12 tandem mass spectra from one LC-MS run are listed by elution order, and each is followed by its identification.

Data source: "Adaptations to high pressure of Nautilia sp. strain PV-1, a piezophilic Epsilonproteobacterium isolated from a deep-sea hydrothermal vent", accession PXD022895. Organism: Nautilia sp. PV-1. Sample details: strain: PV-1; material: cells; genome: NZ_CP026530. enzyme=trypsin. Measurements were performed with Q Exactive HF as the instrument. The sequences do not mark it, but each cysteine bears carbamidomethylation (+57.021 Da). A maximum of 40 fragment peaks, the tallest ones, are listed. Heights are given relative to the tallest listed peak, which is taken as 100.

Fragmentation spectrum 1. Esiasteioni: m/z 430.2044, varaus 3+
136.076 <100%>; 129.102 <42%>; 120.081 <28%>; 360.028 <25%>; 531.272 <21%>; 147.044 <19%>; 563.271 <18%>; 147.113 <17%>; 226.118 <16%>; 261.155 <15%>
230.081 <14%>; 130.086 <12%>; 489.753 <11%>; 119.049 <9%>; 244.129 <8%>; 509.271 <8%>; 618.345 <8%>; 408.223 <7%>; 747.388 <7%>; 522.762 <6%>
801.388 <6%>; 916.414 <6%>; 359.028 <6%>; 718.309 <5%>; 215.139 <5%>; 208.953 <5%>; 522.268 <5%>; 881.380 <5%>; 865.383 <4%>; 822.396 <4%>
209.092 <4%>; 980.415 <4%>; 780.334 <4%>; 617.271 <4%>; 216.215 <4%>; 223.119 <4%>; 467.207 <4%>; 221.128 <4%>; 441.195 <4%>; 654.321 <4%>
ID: YM(+15.99)RPSETFNK, 99%
Modified residues: oxidation on M2; Backbone bonds with an ion: 7 of 9; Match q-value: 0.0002
Annotation: 136.076 -> immonium Y; 129.102 -> y1-H2O; 120.081 -> immonium F; 531.272 -> y9-CH4SO²⁺; 563.271 -> y9²⁺; 147.113 -> y1; 261.155 -> y2; 130.086 -> y1-NH3; 489.753 -> y8²⁺; 244.129 -> y2-NH3; 509.271 -> y4; 408.223 -> y3; 881.380 -> b7; 822.396 -> y7; 780.334 -> b6; 467.207 -> b3; 441.195 -> b7²⁺

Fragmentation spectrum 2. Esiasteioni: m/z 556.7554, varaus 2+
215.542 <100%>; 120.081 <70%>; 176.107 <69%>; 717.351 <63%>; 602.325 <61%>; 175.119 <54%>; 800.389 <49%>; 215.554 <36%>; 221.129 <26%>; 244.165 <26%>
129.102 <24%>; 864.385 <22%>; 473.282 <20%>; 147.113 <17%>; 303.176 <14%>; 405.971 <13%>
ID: FTM(+15.99)DEGLQR, 99%
Modified residues: oxidation on M3; Backbone bonds with an ion: 6 of 8; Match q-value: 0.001
Annotation: 120.081 -> immonium F; 717.351 -> y6; 602.325 -> y5; 175.119 -> y1; 800.389 -> y7-CH4SO; 221.129 -> a2; 864.385 -> y7; 473.282 -> y4; 303.176 -> y2

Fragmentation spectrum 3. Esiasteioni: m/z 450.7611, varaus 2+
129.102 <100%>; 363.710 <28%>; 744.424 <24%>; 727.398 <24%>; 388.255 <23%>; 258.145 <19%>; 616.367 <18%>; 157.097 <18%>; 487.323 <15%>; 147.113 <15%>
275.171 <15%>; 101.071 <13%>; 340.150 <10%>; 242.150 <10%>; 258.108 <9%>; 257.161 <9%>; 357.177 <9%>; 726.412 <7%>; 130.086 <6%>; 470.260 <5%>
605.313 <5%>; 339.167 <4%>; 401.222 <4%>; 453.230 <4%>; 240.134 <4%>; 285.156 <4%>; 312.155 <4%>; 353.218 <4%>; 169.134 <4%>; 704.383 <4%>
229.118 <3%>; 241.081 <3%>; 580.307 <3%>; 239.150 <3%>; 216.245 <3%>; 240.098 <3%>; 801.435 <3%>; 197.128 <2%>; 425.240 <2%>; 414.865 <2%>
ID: GVQEVLQK, 99%
Modified residues: none; Backbone bonds with an ion: 6 of 7; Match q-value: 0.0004
Annotation: 129.102 -> a2; 363.710 -> y6-H2O²⁺; 744.424 -> y6; 727.398 -> y6-NH3; 388.255 -> y3; 258.145 -> y2-NH3; 616.367 -> y5; 157.097 -> b2; 487.323 -> y4; 147.113 -> y1; 275.171 -> y2; 101.071 -> immonium Q; 242.150 -> internal LQ; 258.108 -> internal QE; 257.161 -> a3; 357.177 -> internal VQE; 726.412 -> y6-H2O; 130.086 -> y1-NH3; 470.260 -> internal QEVL; 339.167 -> internal VQE-H2O; 285.156 -> b3; 229.118 -> internal EV; 240.098 -> internal QE-H2O

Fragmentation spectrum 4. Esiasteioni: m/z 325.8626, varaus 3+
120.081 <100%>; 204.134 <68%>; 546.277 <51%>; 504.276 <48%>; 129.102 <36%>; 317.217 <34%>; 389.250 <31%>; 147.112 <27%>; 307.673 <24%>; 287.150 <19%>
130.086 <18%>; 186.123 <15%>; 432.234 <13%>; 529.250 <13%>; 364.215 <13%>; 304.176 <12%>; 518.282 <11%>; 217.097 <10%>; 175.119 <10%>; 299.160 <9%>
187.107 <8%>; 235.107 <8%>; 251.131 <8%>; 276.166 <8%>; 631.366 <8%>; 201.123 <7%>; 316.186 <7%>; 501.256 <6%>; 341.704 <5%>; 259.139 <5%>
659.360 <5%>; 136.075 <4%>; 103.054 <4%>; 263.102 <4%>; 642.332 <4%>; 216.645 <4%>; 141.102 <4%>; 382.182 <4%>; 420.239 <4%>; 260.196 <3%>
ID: FRQNLLGK, 99%
Modified residues: none; Backbone bonds with an ion: 6 of 7; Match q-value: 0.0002
Annotation: 120.081 -> immonium F; 204.134 -> y2; 546.277 -> b4; 129.102 -> y1-H2O; 317.217 -> y3; 147.112 -> y1; 287.150 -> b2-NH3; 130.086 -> y1-NH3; 186.123 -> y2-H2O; 432.234 -> b3; 529.250 -> b4-NH3; 304.176 -> b2; 518.282 -> a4; 187.107 -> y2-NH3; 631.366 -> a5; 659.360 -> b5; 642.332 -> b5-NH3

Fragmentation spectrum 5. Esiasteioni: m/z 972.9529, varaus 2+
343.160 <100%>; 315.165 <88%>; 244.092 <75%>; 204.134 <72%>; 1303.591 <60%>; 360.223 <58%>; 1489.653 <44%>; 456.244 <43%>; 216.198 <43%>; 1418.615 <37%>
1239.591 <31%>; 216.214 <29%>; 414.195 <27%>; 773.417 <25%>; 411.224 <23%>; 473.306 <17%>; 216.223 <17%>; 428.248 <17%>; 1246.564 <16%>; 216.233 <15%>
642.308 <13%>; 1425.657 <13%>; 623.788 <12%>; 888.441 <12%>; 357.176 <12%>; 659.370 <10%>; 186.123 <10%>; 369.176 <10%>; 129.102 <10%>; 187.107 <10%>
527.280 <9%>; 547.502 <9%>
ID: AGDVIADGPNM(+15.99)DNGELGVGK, 99%
Modified residues: oxidation on M11; Backbone bonds with an ion: 12 of 19; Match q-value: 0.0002
Annotation: 343.160 -> b4; 315.165 -> a4; 244.092 -> b3; 204.134 -> y2; 1303.591 -> y13; 360.223 -> y4; 1489.653 -> y15; 456.244 -> b5; 1418.615 -> y14; 1239.591 -> y13-CH4SO; 414.195 -> internal NGEL; 773.417 -> y8; 473.306 -> y5; 428.248 -> a5; 1246.564 -> y12; 642.308 -> b7; 1425.657 -> y15-CH4SO; 623.788 -> y12²⁺; 888.441 -> y9; 357.176 -> internal IADG; 659.370 -> y7; 186.123 -> y2-H2O; 129.102 -> y1-H2O; 187.107 -> y2-NH3; 527.280 -> b6

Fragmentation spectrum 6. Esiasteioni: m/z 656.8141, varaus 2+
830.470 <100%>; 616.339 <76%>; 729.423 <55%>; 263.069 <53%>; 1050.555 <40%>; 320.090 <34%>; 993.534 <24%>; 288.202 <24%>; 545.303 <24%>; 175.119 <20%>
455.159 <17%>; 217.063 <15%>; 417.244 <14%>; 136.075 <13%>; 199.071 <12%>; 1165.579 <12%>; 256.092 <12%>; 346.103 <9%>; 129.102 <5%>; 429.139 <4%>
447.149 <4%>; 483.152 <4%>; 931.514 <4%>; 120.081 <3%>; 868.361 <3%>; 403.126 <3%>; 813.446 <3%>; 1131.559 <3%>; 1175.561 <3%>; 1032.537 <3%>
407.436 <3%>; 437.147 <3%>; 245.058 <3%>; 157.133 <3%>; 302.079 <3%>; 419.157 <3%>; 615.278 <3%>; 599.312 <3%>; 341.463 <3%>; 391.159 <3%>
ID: M(+15.99)DGYTLAQEIR, 99%
Modified residues: oxidation on M1; Backbone bonds with an ion: 10 of 10; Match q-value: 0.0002
Annotation: 830.470 -> y7; 616.339 -> y5; 729.423 -> y6; 263.069 -> b2; 1050.555 -> y9; 320.090 -> b3; 993.534 -> y8; 288.202 -> y2; 545.303 -> y4; 175.119 -> y1; 455.159 -> a4; 417.244 -> y3; 136.075 -> immonium Y; 199.071 -> b2-CH4SO; 1165.579 -> y10; 256.092 -> b3-CH4SO; 483.152 -> b4; 813.446 -> y7-NH3; 1032.537 -> y9-H2O; 245.058 -> b2-H2O; 302.079 -> b3-H2O; 419.157 -> b4-CH4SO; 599.312 -> y5-NH3

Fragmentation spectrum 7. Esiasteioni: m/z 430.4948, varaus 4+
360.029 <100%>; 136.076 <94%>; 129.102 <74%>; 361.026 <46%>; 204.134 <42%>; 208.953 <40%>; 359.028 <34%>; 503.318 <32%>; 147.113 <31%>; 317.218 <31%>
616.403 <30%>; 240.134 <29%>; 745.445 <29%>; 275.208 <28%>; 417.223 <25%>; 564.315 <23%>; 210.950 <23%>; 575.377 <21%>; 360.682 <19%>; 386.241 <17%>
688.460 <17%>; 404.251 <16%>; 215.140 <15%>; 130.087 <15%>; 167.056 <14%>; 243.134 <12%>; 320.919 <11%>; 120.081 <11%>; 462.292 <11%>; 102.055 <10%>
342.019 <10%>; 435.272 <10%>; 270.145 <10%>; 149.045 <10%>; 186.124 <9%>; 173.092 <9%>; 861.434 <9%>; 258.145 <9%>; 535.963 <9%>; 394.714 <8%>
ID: IPTKEEYLEIVEKK, 99%
Modified residues: none; Backbone bonds with an ion: 8 of 13; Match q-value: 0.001
Annotation: 136.076 -> immonium Y; 129.102 -> y1-H2O; 503.318 -> y4; 147.113 -> y1; 616.403 -> y5; 745.445 -> y6; 275.208 -> y2; 386.241 -> y3-H2O; 404.251 -> y3; 130.087 -> y1-NH3; 102.055 -> immonium E; 861.434 -> b7; 535.963 -> y13³⁺

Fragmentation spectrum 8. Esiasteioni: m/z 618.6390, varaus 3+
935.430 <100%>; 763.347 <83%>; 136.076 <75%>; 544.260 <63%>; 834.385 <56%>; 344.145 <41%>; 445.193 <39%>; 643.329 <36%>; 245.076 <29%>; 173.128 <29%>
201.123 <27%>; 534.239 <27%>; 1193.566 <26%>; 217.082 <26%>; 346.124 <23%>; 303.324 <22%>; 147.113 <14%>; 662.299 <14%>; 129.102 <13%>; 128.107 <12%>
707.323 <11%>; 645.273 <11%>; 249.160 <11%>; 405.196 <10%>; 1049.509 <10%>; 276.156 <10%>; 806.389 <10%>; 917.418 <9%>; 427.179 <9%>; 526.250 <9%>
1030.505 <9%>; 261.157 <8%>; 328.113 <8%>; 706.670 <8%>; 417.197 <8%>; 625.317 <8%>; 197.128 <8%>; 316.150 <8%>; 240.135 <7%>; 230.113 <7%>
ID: VTDEVVYLTATQEEEK, 99%
Modified residues: none; Backbone bonds with an ion: 14 of 15; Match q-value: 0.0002
Annotation: 935.430 -> y8; 763.347 -> y6; 136.076 -> immonium Y; 544.260 -> b5; 834.385 -> y7; 344.145 -> internal DEV; 445.193 -> b4; 643.329 -> b6; 245.076 -> internal DE; 173.128 -> a2; 201.123 -> b2; 534.239 -> y4; 1193.566 -> y10-H2O; 217.082 -> internal TD; 346.124 -> internal TDE; 147.113 -> y1; 662.299 -> y5; 129.102 -> y1-H2O; 645.273 -> y5-NH3; 405.196 -> y3; 276.156 -> y2; 806.389 -> b7; 917.418 -> y8-H2O; 427.179 -> b4-H2O; 526.250 -> b5-H2O; 1030.505 -> y9-H2O; 328.113 -> internal TDE-H2O; 417.197 -> a4; 625.317 -> b6-H2O; 316.150 -> b3; 230.113 -> internal TQ

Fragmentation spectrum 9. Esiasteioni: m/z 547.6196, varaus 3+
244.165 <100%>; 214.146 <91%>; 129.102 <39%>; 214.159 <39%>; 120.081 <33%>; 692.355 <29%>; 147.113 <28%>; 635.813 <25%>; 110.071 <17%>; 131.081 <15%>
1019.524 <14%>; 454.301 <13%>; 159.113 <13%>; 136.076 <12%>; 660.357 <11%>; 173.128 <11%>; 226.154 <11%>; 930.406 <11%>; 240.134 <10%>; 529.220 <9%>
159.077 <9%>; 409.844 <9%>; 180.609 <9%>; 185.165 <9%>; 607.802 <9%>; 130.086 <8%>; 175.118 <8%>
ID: ASVIGGHGDFM(+15.99)VPLPK, 90%
Modified residues: oxidation on M11; Backbone bonds with an ion: 7 of 15; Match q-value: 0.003
Annotation: 244.165 -> y2; 129.102 -> y1-H2O; 120.081 -> immonium F; 692.355 -> y13²⁺; 147.113 -> y1; 635.813 -> y12²⁺; 110.071 -> immonium H; 131.081 -> a2; 1019.524 -> y9; 454.301 -> y4; 660.357 -> y13-CH4SO²⁺; 226.154 -> y2-H2O; 240.134 -> b3-H2O; 159.077 -> b2; 130.086 -> y1-NH3

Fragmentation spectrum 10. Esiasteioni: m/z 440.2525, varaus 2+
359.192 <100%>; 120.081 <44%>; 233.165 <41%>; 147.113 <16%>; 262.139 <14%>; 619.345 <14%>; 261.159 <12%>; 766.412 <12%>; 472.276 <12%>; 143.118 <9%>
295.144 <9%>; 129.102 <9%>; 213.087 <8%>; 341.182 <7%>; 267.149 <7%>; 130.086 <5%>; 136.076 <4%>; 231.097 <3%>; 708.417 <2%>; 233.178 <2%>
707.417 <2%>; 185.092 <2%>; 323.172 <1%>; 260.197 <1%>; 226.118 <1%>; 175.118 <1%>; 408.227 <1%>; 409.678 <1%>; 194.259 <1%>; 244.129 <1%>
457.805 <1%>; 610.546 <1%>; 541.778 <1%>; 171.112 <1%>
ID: IFFLPDK, 99%
Modified residues: none; Backbone bonds with an ion: 6 of 6; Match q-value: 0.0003
Annotation: 359.192 -> y3; 120.081 -> immonium F; 233.165 -> a2; 147.113 -> y1; 262.139 -> y2; 619.345 -> y5; 261.159 -> b2; 766.412 -> y6; 472.276 -> y4; 295.144 -> internal FF; 129.102 -> y1-H2O; 213.087 -> internal PD; 341.182 -> y3-H2O; 267.149 -> internal FF-CO; 130.086 -> y1-NH3; 185.092 -> internal PD-CO; 408.227 -> b3; 244.129 -> y2-H2O

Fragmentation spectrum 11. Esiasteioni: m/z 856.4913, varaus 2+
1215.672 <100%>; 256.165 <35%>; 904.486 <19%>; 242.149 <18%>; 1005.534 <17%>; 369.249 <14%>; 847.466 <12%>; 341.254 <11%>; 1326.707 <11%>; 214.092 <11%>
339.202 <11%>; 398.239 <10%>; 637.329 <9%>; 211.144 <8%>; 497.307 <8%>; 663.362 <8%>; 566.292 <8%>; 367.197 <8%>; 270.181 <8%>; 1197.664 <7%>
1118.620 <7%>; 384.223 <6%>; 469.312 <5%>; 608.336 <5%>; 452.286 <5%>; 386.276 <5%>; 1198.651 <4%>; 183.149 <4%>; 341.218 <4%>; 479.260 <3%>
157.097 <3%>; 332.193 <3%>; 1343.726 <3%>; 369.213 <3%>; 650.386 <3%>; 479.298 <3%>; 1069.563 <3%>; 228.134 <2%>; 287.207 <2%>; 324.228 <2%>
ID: VGVLQPLTGPIASFGQK, 99%
Modified residues: none; Backbone bonds with an ion: 12 of 16; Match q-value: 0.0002
Annotation: 1215.672 -> y12; 256.165 -> b3; 904.486 -> y9; 242.149 -> internal LQ; 1005.534 -> y10; 369.249 -> b4; 847.466 -> y8; 341.254 -> a4; 1326.707 -> y13-NH3; 339.202 -> internal LQP; 398.239 -> internal GVLQ; 637.329 -> y6; 211.144 -> internal PL; 497.307 -> b5; 663.362 -> y13-H2O²⁺; 566.292 -> y5; 270.181 -> internal GVL; 1197.664 -> y12-H2O; 1118.620 -> y11; 469.312 -> a5; 608.336 -> y12²⁺; 452.286 -> internal LQPL; 1198.651 -> y12-NH3; 183.149 -> internal PL-CO; 341.218 -> internal VLQ; 479.260 -> y4; 157.097 -> b2; 332.193 -> y3; 1343.726 -> y13; 369.213 -> internal PLTG; 479.298 -> b5-H2O

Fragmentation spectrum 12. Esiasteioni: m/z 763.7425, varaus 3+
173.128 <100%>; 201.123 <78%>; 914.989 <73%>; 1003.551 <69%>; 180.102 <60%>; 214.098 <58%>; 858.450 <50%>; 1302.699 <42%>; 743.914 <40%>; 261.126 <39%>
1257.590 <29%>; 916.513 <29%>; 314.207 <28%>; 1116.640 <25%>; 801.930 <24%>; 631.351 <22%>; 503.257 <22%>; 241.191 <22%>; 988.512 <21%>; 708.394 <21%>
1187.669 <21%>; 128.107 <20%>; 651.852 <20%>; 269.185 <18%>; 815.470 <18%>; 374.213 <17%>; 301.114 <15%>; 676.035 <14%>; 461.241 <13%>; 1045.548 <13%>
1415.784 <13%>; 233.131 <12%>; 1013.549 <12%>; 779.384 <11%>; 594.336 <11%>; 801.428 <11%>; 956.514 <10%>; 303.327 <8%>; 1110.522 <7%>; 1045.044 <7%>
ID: TVIM(+15.99)LNDAIDAISTALKEQAR, 99%
Modified residues: oxidation on M4; Backbone bonds with an ion: 16 of 20; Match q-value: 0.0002
Annotation: 173.128 -> a2; 201.123 -> b2; 914.989 -> y17²⁺; 1003.551 -> y9; 858.450 -> y16²⁺; 1302.699 -> y12; 743.914 -> y14²⁺; 261.126 -> internal IM(+15.99); 916.513 -> y8; 314.207 -> b3; 1116.640 -> y10; 631.351 -> y5; 503.257 -> y4; 988.512 -> y18²⁺; 708.394 -> y13²⁺; 1187.669 -> y11; 651.852 -> y12²⁺; 815.470 -> y7; 374.213 -> y3; 301.114 -> internal NDA; 461.241 -> b4; 1045.548 -> y19²⁺ iso1; 1415.784 -> y13; 233.131 -> internal IM(+15.99)-CO; 594.336 -> y11²⁺; 801.428 -> y15²⁺; 956.514 -> y18-CH4SO²⁺; 1045.044 -> y19²⁺